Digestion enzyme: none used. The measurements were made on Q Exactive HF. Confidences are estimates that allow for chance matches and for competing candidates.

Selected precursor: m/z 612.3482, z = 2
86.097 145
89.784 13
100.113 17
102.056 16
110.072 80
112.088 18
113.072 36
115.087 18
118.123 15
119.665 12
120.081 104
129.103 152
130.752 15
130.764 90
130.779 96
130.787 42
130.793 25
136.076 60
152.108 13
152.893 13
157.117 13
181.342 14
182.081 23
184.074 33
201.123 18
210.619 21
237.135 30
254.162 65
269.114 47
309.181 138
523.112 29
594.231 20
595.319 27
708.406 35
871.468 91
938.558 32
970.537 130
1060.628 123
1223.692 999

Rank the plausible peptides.
PRVYIGRLSY
Match probability: 99%
Runners-up: none close

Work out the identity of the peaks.
86.097 [immonium L/I], 112.088 [immonium R-NH3], 136.076 [immonium Y], 182.081 [y1], 237.135 [b2-NH3], 254.162 [b2], 269.114 [y2], 595.319 [y5], 708.406 [y6], 871.468 [y7], 938.558 [b8-NH3], 970.537 [y8], 1223.692 [precursor]

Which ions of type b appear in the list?
b2.

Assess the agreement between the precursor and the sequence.
The m/z should be 612.3484 in theory, so the error is -0.3 ppm.

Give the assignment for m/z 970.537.
mz=970.537; ion=y8; description=the last 8 residues (VYIGRLSY), charge 1+

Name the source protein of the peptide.
Serine/arginine-rich splicing factor 4 (SRSF4, Q08170), residues 2 to 11 (shared; other genes: 1).